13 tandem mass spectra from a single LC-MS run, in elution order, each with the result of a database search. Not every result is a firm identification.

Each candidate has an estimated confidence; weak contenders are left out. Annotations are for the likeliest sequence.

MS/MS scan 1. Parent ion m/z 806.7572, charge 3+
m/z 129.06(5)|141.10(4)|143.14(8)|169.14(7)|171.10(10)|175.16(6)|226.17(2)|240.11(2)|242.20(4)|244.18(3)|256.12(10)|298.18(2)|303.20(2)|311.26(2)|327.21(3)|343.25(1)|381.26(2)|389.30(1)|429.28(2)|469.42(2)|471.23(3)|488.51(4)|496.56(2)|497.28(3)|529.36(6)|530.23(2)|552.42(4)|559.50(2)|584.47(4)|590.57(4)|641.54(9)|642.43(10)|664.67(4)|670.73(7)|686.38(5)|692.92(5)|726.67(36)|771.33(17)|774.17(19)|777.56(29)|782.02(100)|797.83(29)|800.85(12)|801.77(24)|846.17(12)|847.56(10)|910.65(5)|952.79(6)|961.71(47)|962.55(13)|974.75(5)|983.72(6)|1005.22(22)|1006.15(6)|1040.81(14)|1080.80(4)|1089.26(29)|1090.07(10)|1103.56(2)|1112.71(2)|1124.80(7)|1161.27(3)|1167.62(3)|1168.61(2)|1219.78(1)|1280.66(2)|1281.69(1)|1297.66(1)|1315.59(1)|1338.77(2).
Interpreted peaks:
303.20 y2 +RK
529.36 y4 +PE
642.43 y5 +I
1167.62 y10
584.47 y10++
1338.77 y12 +GN
847.56 y16++
961.71 y18++ +PM
1005.22 y19++ +S
1040.81 y20++ +A
1089.26 y21++ +P
726.67 y21+++
1124.80 y22++ +A
171.10 b2 +GI
242.20 b3 +A
497.28 b6 +PAS
129.06 y1-H2O
143.14 a2
641.54 y11++ or y18+++
782.02 y15-H2O++ or y23-H2O+++
800.85 p-H2O+++
530.23 y4 13C
1168.61 y10 13C
Hits:
1. GIAPASPMLGNAGNPNKADIPERK (high)
Intensity explained: 55%
Cleavages seen: 11 of 23
Protein's organism: Mus musculus
Measured neutral mass: 2417.250 Da

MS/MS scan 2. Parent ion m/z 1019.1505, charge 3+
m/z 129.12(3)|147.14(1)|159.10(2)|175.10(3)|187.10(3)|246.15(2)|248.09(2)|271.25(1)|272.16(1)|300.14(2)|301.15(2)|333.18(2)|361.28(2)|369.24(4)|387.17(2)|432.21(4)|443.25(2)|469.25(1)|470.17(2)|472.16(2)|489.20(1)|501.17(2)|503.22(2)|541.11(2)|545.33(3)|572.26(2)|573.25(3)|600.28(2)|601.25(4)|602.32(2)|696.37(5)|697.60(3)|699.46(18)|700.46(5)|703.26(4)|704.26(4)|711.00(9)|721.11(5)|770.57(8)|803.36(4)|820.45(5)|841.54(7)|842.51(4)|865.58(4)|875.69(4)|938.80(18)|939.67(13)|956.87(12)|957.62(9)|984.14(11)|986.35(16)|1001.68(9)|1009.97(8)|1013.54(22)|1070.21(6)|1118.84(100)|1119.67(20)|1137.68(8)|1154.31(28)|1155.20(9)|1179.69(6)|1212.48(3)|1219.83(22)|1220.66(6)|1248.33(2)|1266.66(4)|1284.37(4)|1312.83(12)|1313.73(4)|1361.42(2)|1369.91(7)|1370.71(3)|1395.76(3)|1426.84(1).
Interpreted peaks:
147.14 y1 +K
248.09 y2 +T
361.28 y3 +L
545.33 y5 +PS
699.46 y7 +PG
770.57 y8 +A
841.54 y9 +A
1137.68 y13
1266.66 y14 +E
984.14 y20++
1070.21 y22++ +GD
1118.84 y23++ +P
1154.31 y24++ +A
1219.83 y25++ +M
1284.37 y26++ +E
1312.83 y27++ +G
1369.91 y28++ +N
986.35 y30+++ +SM
187.10 b2 +VS
432.21 b4 +MN
820.45 b8
129.12 y1-H2O
600.28 b6-H2O
601.25 b6-NH3
803.36 b8-NH3
159.10 a2
1013.54 p-H2O+++
700.46 y7 13C
842.51 y9 13C
Hits:
1. VSMNGEMAPGDEEGKEKEGPAAAAPGPSLTK (high)
Intensity explained: 61%
Cleavages seen: 19 of 30
Protein's organism: Mus musculus
Measured neutral mass: 3054.430 Da

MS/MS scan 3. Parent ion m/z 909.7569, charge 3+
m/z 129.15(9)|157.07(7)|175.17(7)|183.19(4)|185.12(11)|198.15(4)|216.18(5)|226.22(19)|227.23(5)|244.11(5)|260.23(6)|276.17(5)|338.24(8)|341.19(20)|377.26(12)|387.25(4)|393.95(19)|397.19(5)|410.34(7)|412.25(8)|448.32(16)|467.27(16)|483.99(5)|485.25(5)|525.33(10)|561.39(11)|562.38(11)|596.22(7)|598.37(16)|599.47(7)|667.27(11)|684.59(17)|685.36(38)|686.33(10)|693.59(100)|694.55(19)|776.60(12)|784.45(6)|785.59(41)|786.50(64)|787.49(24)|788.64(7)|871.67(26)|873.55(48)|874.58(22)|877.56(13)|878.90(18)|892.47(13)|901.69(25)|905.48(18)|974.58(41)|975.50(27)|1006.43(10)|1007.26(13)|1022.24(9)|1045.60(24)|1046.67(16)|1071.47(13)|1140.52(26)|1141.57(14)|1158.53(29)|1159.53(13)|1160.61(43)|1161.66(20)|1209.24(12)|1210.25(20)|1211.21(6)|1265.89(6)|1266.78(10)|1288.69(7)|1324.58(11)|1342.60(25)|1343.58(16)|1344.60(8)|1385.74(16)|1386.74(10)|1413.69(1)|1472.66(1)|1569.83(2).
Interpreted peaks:
175.17 y1 +R
276.17 y2 +T
377.26 y3 +T
448.32 y4 +A
561.39 y5 +L
786.50 y7 +PQ
393.95 y7++
873.55 y8 +S
974.58 y9 +T
1045.60 y10 +A
1160.61 y11 +D
1288.69 y12 +Q
1385.74 y13 +P
693.59 y13++
1472.66 y14 +S
1569.83 y15 +P
785.59 y15++
1022.24 y20++
338.24 b3 +SLH
467.27 b4 +E
598.37 b5 +M
685.36 b6 +S
1071.47 b10
1158.53 b11 +S
1342.60 b13 +PS
784.45 b15++ +PQ
877.56 b17++ +DA
157.07 y1-H2O
684.59 y13-H2O++
776.60 y15-H2O++
183.19 b2-H2O
667.27 b6-H2O
1324.58 b13-H2O
1140.52 b11-H2O or b22++
599.47 b5 13C
686.33 b6 13C
787.49 y7 13C
874.58 y8 13C
975.50 y9 13C
1046.67 y10 13C
1159.53 b11 13C
1161.66 y11 13C
1343.58 b13 13C
1386.74 y13 13C
Hits:
1. SLHEMSPSDSSPSPQDATSPQLATTR (high)
Intensity explained: 70%
Cleavages seen: 19 of 25
Protein's organism: Mus musculus
Measured neutral mass: 2726.249 Da

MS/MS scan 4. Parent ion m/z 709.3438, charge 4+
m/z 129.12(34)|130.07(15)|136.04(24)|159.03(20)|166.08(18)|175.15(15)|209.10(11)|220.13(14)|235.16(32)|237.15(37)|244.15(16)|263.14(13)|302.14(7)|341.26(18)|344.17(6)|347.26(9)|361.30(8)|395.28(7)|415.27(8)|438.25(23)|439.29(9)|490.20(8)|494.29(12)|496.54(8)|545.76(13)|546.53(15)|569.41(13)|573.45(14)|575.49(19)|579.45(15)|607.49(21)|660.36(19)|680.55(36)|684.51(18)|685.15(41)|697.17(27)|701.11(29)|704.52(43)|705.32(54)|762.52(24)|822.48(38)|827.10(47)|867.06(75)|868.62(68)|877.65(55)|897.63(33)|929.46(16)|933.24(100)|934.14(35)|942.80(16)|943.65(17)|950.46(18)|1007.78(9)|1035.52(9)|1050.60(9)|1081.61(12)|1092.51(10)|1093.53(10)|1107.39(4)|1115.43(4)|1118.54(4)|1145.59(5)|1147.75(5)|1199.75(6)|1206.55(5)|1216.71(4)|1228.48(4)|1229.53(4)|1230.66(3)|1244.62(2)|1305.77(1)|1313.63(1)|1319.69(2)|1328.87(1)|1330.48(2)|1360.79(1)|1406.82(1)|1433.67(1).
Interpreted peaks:
347.26 y3 +AEK
494.29 y4 +M[Oxidation]
607.49 y5 +L
822.48 y7 +SQ
950.46 y8 +Q
1081.61 y9 +M
395.28 b3 +EKH
579.45 b5 +LA
697.17 b12++
827.10 b14++ +ME
877.65 b15++ +T
1050.60 b18++ +MQS
701.11 b18+++
1244.62 b21++ +QLM[Oxidation]
129.12 y1-H2O
490.20 b4-H2O
1145.59 b10-NH3
868.62 b15-H2O++
762.52 b13++ or b7-NH3
Hits:
1. EKHLAAENRLTEMETMQSQLM[Oxidation]AEK (fairly high)
2. KEHLAAENRLTEMETMQSQLM[Oxidation]AEK (very low)
Intensity explained: 31%
Cleavages seen: 11 of 23
Protein's organism: Mus musculus
Measured neutral mass: 2833.346 Da

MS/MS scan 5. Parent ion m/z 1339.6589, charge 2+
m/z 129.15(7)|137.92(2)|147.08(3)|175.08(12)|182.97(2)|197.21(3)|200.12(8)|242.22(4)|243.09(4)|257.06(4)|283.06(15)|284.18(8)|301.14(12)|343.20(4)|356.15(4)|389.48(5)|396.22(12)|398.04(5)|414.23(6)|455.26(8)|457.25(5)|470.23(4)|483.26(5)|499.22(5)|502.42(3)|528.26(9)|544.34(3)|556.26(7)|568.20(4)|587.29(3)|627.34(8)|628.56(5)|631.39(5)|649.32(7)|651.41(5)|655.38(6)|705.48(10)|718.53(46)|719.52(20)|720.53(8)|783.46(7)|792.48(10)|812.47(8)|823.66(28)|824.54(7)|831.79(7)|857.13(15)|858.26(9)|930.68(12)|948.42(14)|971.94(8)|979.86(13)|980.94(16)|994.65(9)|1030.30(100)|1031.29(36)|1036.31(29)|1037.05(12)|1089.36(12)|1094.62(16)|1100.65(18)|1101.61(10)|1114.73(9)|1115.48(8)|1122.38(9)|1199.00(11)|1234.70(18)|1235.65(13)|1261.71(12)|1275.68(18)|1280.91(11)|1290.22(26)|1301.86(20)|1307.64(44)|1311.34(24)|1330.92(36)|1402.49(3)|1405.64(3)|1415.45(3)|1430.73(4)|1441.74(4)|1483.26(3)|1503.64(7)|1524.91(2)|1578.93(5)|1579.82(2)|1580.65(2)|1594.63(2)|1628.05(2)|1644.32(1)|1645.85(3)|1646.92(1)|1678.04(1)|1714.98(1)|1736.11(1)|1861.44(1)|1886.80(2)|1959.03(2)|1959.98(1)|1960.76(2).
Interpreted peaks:
147.08 y1 +K
455.26 y4 +NGH
568.20 y5 +L
705.48 y6 +H
792.48 y7 +S
994.65 y9 +AM
1578.93 y15
948.42 y18++ +MAD
1275.68 y24++
556.26 b5
655.38 b6 +V
783.46 b7 +Q
1100.65 b10 +MAD
1886.80 b18
129.15 y1-H2O
1503.64 y14-H2O
528.26 a5
627.34 a6
1330.92 p-H2O++
1101.61 b10 13C
1579.82 y15 13C
Hits:
1. KENALVQMADGSQAQLAMSHLNGHK (fairly high)
Intensity explained: 20%
Cleavages seen: 11 of 24
Protein's organism: Mus musculus
Measured neutral mass: 2677.303 Da

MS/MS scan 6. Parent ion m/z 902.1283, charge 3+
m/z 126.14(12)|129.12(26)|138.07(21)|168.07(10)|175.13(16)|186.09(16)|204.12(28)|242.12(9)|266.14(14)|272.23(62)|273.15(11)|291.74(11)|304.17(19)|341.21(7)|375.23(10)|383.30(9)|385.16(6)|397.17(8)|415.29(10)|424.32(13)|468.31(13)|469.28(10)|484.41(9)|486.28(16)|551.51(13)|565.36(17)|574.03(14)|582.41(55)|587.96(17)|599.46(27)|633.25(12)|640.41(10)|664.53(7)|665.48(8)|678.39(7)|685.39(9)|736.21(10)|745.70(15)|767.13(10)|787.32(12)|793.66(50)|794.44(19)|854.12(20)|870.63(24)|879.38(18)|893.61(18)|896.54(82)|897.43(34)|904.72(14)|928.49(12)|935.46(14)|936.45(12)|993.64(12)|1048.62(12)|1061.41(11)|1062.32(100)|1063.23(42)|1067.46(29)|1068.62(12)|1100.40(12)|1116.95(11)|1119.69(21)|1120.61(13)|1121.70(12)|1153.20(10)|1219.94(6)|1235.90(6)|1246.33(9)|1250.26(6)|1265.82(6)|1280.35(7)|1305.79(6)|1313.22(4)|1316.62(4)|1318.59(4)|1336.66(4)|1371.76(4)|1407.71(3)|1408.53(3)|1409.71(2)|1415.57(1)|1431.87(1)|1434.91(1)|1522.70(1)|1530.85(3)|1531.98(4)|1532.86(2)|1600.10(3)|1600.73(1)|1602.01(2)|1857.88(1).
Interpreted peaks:
175.13 y1 +R
935.46 y8
468.31 y8++
1048.62 y9 +L
1119.69 y10 +A
1305.79 y12 +AD
1530.85 y14 +PQ
1857.88 y17 +PVM
993.64 y18++ +Q
1062.32 y19++ +H
582.41 b5
291.74 b5++
424.32 b7++ +HQ
587.96 b10++ +PVM
736.21 b13++ +PQA
793.66 b14++ +D
1153.20 b21++
383.30 y3-NH3
565.36 b5-NH3
129.12 a1
896.54 p-H2O+++
1120.61 y10 13C
Hits:
1. RRGPDHQPVMPQADALTLFSSPQR (high)
Intensity explained: 39%
Cleavages seen: 11 of 23
Protein's organism: Mus musculus
Measured neutral mass: 2703.363 Da

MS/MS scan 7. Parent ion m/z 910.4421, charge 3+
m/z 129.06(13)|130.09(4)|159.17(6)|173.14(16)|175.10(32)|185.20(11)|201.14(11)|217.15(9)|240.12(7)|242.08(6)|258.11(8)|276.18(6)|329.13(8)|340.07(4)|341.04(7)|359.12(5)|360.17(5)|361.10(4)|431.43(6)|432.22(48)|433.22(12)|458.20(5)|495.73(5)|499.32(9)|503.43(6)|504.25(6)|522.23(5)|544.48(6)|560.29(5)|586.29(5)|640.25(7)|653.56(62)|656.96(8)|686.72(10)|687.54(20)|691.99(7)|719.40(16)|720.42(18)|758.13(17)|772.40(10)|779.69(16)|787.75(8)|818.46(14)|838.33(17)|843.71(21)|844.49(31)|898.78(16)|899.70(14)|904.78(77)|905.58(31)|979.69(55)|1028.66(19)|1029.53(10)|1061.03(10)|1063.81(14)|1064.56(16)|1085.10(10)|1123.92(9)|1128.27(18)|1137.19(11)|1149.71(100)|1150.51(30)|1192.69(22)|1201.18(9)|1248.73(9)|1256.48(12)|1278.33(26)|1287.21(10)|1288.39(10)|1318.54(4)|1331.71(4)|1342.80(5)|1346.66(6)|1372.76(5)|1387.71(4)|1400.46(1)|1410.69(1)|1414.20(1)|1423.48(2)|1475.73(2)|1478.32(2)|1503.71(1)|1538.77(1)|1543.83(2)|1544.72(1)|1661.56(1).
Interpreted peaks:
175.10 y1 +R
432.22 y3 +QE
779.69 y13++
979.69 y17++
653.56 y17+++
758.13 y20+++ +QAD
1201.18 y21++ +E
201.14 b2 +SL
329.13 b3 +Q
458.20 b4 +E
586.29 b5 +Q
1543.83 b15
1149.71 b21++
1278.33 b23++ +QE
1063.81 y19-H2O++
640.25 b6-NH3
173.14 a2
772.40 b7 or b15++
904.78 p-H2O+++
433.22 y3 13C
1544.72 b15 13C
Hits:
1. SLQEQADAAEERAGSLQRELDQER (fairly high)
Intensity explained: 47%
Cleavages seen: 9 of 23
Protein's organism: Mus musculus
Measured neutral mass: 2728.304 Da

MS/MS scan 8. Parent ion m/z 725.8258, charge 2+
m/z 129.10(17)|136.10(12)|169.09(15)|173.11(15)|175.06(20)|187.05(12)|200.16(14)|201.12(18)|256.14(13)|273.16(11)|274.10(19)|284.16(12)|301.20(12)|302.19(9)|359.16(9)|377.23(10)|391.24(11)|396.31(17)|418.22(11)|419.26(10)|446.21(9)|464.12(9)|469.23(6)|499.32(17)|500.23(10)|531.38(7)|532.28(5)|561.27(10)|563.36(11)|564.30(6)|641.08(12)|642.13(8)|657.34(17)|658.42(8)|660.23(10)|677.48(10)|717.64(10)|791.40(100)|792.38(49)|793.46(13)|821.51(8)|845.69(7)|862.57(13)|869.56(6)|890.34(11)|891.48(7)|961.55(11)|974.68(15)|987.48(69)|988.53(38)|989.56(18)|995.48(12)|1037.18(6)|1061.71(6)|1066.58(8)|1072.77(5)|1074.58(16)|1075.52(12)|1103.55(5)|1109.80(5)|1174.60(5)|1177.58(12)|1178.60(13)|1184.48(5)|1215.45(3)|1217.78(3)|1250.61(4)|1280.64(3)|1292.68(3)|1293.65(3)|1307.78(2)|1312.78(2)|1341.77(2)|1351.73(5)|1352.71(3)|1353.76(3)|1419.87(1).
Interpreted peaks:
175.06 y1 +R
419.26 y3 +FP
563.36 y5 +GS
791.40 y7 +PM
396.31 y7++
890.34 y8 +V
987.48 y9 +P
1074.58 y10 +S
1177.58 y11 +C
274.10 b3 +SGE
377.23 b4 +C
464.12 b5 +S
561.27 b6 +P
660.23 b7 +V
256.14 b3-H2O
359.16 b4-H2O
446.21 b5-H2O or y8++
792.38 y7 13C
891.48 y8 13C
988.53 y9 13C
1075.52 y10 13C
Hits:
1. SGECSPVPMGSFPR (high)
Intensity explained: 49%
Cleavages seen: 8 of 13
Protein's organism: Mus musculus
Measured neutral mass: 1449.637 Da

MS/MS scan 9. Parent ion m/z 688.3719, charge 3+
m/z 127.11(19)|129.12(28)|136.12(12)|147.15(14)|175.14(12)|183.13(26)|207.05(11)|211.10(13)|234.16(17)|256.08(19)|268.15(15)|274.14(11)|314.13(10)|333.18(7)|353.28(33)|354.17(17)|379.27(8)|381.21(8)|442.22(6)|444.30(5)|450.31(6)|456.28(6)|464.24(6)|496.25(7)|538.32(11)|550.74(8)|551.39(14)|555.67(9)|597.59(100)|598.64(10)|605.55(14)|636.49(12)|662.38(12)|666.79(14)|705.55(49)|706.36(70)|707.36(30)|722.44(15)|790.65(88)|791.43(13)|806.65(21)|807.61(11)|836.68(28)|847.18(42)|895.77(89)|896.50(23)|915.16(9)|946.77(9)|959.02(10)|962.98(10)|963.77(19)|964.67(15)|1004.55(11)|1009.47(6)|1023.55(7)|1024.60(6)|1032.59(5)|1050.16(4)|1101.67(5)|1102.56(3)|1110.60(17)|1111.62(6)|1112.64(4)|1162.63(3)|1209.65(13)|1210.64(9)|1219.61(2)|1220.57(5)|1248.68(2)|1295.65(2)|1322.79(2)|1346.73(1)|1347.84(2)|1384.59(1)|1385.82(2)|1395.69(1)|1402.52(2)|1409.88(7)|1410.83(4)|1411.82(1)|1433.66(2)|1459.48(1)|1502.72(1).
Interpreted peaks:
147.15 y1 +K
234.16 y2 +S
333.18 y3 +V
496.25 y4 +Y
1023.55 y10
1110.60 y11 +S
555.67 y11++
1209.65 y12 +V
605.55 y12++
1322.79 y13 +I
1409.88 y14 +S
705.55 y14++
790.65 y16++ +GI
847.18 y17++ +L
895.77 y18++ +P
597.59 y18+++
274.14 b3 +GSE
706.36 b15++
959.02 b20++
129.12 y1-H2O
127.11 b2-H2O
256.08 b3-H2O
353.28 b4-H2O
636.49 b7-H2O
456.28 a5
136.12 Imm-Y
1111.62 y11 13C
1210.64 y12 13C
1410.83 y14 13C
Hits:
1. GSEPLGISIVSGEKGGVYVSK (high)
Intensity explained: 60%
Cleavages seen: 13 of 20
Protein's organism: Mus musculus
Measured neutral mass: 2062.094 Da

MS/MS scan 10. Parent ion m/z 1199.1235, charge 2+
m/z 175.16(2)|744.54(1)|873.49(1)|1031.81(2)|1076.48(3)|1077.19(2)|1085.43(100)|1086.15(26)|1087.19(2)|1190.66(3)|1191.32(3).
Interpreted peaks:
175.16 y1 +R
744.54 y7
873.49 y8 +E
1085.43 y20++
Hits:
1. LDPAQSASRENLLEEQGSIALR (low)
Measured neutral mass: 2396.232 Da

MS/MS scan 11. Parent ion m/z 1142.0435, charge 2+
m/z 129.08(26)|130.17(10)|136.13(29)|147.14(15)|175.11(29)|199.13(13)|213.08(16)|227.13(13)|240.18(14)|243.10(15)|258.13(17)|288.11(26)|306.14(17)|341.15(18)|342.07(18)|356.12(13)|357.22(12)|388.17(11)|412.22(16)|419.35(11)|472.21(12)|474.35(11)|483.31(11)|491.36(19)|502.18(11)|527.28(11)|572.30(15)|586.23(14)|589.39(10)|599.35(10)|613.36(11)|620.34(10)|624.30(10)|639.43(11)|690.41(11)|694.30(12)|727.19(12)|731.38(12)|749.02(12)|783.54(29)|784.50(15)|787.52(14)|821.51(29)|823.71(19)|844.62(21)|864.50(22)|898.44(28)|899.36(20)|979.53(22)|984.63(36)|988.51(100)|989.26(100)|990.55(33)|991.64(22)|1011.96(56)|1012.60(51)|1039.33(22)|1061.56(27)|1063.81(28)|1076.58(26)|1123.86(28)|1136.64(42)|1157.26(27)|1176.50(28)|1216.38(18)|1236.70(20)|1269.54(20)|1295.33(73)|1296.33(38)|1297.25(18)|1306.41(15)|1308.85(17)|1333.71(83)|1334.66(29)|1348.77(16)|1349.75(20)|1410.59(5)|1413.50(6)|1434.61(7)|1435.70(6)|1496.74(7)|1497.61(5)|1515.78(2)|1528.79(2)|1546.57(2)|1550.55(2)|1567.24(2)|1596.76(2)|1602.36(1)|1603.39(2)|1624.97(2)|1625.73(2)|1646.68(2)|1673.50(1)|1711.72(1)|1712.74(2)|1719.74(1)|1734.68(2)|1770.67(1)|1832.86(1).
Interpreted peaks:
175.11 y1 +R
474.35 y4 +LVS
821.51 y7 +PYS
984.63 y8 +Y
1236.70 y10 +HD
1333.71 y11 +P
1496.74 y12 +Y
749.02 y12++
1076.58 y18++
572.30 b5
787.52 b7 +SQ
243.10 b2-H2O
1434.61 a12
1011.96 y17++ or b17++
136.13 Imm-Y
1334.66 y11 13C
1497.61 y12 13C
Hits:
1. MEPTLSQYPHDYPYSLVSR (high)
Intensity explained: 23%
Cleavages seen: 9 of 18
Protein's organism: Mus musculus
Measured neutral mass: 2282.072 Da

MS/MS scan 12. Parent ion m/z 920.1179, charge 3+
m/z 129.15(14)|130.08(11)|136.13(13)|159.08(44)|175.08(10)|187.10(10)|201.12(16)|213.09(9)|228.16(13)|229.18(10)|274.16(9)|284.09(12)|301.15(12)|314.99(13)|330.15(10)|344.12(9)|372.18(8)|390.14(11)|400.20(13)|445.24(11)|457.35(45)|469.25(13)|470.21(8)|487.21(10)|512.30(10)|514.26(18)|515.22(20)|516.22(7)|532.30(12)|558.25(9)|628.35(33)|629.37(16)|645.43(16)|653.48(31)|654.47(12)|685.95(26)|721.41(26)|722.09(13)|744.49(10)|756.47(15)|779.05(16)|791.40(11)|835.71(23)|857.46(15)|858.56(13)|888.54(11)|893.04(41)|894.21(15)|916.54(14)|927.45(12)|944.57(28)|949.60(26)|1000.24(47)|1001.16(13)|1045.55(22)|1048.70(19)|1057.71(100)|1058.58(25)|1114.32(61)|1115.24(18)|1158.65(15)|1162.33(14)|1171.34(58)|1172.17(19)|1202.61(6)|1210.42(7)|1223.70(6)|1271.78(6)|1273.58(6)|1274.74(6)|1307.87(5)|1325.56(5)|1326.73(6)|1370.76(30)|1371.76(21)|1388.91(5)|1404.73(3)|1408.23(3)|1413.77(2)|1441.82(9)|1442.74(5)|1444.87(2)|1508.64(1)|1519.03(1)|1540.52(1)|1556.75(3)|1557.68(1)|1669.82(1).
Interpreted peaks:
457.35 y4
653.48 y6 +PV
756.47 y7 +C
944.57 y9 +ST
1045.55 y10 +T
1158.65 y11 +L
1273.58 y12 +D
1370.76 y13 +P
1441.82 y14 +A
721.41 y14++
1556.75 y15 +D
779.05 y15++
1669.82 y16 +I
835.71 y16++
893.04 y17++ +D
949.60 y18++ +L
1000.24 y19++ +T
1057.71 y20++ +D
1114.32 y21++ +L
1171.34 y22++ +N
1307.87 y24++ +SW
532.30 b5
645.43 b6 +L
1202.61 b11
129.15 y1-H2O
927.45 y9-NH3
1048.70 y20-H2O++
1162.33 y22-H2O++
400.20 b4-H2O
514.26 b5-H2O
515.22 b5-NH3
628.35 b6-NH3
685.95 y13++ or b13-H2O++
857.46 y8 or b16++
159.08 Imm-W
516.22 b5-NH3 13C
629.37 b6-NH3 13C
654.47 y6 13C
1371.76 y13 13C
1442.74 y14 13C
1557.68 y15 13C
Hits:
1. SGSWNLDTLDIDAPDLTSTCPVPGRK (high)
Intensity explained: 67%
Cleavages seen: 18 of 25
Protein's organism: Mus musculus
Measured neutral mass: 2757.332 Da

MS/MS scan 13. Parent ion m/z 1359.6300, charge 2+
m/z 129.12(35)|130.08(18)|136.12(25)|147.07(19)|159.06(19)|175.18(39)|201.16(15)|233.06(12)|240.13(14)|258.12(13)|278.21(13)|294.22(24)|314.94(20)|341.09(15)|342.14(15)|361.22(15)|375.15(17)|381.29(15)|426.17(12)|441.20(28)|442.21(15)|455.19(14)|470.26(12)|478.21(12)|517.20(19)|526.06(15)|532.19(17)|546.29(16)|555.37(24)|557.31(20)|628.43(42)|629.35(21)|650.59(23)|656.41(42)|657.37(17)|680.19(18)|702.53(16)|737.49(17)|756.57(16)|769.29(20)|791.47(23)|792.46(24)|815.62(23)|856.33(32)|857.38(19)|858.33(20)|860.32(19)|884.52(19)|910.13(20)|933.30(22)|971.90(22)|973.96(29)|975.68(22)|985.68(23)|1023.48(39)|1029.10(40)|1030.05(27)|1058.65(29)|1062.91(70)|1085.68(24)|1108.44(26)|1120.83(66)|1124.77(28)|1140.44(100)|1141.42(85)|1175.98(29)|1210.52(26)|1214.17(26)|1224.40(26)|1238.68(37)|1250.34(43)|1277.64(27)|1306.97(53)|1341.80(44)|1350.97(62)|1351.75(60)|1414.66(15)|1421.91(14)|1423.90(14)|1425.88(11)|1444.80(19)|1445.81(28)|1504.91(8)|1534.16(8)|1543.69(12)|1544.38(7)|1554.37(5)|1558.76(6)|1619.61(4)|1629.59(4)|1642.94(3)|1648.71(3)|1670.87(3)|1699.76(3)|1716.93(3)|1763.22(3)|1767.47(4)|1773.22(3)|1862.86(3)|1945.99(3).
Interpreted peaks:
147.07 y1 +K
294.22 y2 +F
441.20 y3 +F
555.37 y4 +N
656.41 y5 +T
1238.68 y11
975.68 y17++
1062.91 y19++ +AC
769.29 b8
1648.71 b16
129.12 y1-H2O
1945.99 b19-H2O
856.33 b9 or y7
1350.97 p-H2O++
136.12 Imm-Y
657.37 y5 13C
Hits:
1. GYSGDDACSFSSFRPATLTVTNFFK (high)
Intensity explained: 21%
Cleavages seen: 9 of 24
Measured neutral mass: 2717.245 Da

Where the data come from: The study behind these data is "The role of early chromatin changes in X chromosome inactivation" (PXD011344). The sample originates from Mus musculus. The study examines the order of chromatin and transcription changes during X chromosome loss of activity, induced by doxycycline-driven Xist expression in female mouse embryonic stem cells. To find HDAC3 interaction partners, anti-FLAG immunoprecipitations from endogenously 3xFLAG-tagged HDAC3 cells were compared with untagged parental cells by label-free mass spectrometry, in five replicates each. The enzyme used for digestion was trypsin. The fragmentation method was HCD, and the measurements were made on Orbitrap Fusion. The fragment scans are low resolution (about ±0.5 m/z).